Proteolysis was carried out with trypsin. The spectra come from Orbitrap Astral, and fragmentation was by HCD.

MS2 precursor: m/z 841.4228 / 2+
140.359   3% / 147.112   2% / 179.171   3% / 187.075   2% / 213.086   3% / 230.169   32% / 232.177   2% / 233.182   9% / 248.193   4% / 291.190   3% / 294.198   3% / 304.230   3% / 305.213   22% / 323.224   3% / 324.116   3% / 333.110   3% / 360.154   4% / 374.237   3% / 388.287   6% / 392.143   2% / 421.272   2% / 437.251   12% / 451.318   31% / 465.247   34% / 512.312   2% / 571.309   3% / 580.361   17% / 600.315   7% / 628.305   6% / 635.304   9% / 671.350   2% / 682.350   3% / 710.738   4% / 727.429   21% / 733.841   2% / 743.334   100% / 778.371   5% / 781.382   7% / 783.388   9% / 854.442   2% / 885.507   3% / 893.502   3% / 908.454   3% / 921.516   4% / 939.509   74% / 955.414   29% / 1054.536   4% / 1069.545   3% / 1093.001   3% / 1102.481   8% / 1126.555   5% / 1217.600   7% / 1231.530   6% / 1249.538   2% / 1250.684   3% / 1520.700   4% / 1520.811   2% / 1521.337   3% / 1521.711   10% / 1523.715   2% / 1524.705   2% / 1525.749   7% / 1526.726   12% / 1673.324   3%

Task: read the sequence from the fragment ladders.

Taking the precursor at m/z 841.4228 with its charge of 2+, we get a neutral mass of 1680.831 Da.

y ladder as read from the C-terminus, with water plus a proton (19.018) as the base:
y1 451.318: +432.300 = K(+304.21)
y2 580.361: +129.043 = E
y3 727.429: +147.068 = F
y5 939.509: +212.080 = a mass that would fit D + P
y6 1054.536: +115.027 = D
y7 1217.600: +163.064 = Y
From the last y ion to the intact peptide (MH+): 464.24 = C(+57.02) with the terminal +304.21

b ions: N-terminus first, starting mass one proton (1.007):
b1 465.247: +464.240 = C(+57.02) with the terminal +304.21
b2 628.305: +163.058 = Y
b3 743.334: +115.029 = D
b5 955.414: +212.080 = a mass that would fit D + P
b6 1102.481: +147.067 = F
b7 1231.530: +129.049 = E
Mass difference, last b ion to MH+ minus H2O: 432.30 = K(+304.21)

The steps fix [TMTpro]-C[Carbamidomethyl]YD[gap 212.080]FEK[TMTpro], where a mass stands for residues that they leave open.

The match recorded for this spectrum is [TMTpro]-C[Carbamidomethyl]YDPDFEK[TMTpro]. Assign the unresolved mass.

- PD: calculated 212.080, observed 212.080
Whole peptide: calculated 1680.831 Da, measured 1680.831.

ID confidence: 99%
Ions assigned:
m/z 743.33: b3
m/z 939.51: y5
m/z 465.25: b1
m/z 451.32: y1
m/z 955.41: b5
m/z 305.21: intact tag
m/z 727.43: y3
m/z 580.36: y2
m/z 437.25: a1
m/z 1102.48: b6
m/z 1217.60: y7
m/z 600.32: a2
m/z 628.31: b2
m/z 1231.53: b7
m/z 360.15: PDF internal
m/z 1054.54: y6
m/z 213.09: DP internal
m/z 392.14: DFE internal